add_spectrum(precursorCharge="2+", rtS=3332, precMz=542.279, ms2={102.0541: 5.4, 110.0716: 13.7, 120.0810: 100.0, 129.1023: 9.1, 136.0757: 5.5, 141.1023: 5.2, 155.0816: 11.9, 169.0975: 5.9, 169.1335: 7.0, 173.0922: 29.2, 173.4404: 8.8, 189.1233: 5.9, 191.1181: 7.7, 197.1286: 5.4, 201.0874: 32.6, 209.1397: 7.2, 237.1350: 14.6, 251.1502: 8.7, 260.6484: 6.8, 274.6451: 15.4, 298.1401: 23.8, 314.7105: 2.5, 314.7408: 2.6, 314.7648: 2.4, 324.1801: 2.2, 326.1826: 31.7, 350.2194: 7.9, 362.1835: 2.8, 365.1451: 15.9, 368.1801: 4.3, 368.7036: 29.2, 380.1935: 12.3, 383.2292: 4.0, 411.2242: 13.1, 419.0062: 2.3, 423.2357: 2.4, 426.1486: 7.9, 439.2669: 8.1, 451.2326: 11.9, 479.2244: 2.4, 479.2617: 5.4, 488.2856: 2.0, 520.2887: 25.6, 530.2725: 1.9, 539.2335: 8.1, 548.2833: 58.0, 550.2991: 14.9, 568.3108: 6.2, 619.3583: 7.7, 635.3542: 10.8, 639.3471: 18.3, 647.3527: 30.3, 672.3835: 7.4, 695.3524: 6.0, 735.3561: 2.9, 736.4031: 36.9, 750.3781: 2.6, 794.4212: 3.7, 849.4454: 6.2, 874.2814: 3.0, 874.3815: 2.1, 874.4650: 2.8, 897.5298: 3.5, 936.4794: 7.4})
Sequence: EAFPAEIHVA
Assignment confidence: 0.99
PTMs: none
Formula: C50H74N12O15
Theoretical neutral mass: 1082.5397 Da
Share of listed intensity explained: 70%
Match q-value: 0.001
Protein match: Kalirin (KALRN, O60229)
Measured neutral mass: 1082.543 Da
Order taken from the database: E1-A2, V9-A10
Annotation:
ion	m/z
y2	189.1233
y3	326.1826
y4	439.2669
y5	568.3108
y6	639.3471
y7	736.4031
y7 2+	368.7036
b2	201.0874
y5-H2O	550.2991
a1	102.0541
a2	173.0922
int PA-CO	141.1023
int PA	169.0975
int HV-CO	209.1397
int HV	237.1350
int IH	251.1502
int PAE	298.1401
int IHV	350.2194
int EIH-H2O	362.1835
int EIH	380.1935
int PAEI	411.2242
int AEIH	451.2326
int EIHV	479.2617
int PAEIH	548.2833
int PAEIHV	647.3527
H immonium	110.0716
F immonium	120.0810
Probably mixed in: FSVDSPRIY [z=2] - y5 635.3542, y6 750.3781, y7 849.4454, y8 936.4794

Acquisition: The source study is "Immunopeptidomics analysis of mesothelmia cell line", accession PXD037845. The specimen is from Homo sapiens. Note that the peptides were measured with no protease digestion. The spectra were recorded on Orbitrap Fusion.